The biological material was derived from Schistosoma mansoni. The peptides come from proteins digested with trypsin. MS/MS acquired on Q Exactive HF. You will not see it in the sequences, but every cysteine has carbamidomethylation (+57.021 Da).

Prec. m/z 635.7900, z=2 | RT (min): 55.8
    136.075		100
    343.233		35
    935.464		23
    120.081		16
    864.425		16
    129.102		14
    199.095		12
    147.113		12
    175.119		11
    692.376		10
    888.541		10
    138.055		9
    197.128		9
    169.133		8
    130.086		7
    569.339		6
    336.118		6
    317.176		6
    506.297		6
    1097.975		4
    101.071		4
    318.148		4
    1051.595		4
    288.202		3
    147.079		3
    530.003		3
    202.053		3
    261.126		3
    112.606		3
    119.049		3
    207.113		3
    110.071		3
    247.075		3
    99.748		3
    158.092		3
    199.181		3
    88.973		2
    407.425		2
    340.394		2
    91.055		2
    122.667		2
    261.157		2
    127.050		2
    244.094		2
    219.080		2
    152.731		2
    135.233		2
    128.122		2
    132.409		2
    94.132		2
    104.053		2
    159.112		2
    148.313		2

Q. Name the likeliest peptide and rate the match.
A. DGYAGDWYPVK
Reliability: 0.99

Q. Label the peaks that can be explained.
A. 129.10 is y1-H2O, 130.09 is y1-NH3, 136.08 is immonium Y, 147.11 is y1, 169.13 is internal-PV-CO, 197.13 is internal-PV, 244.09 is internal-AGD, 336.12 is b3, 343.23 is y3, 506.30 is y4, 692.38 is y5, 864.43 is y7, 935.46 is y8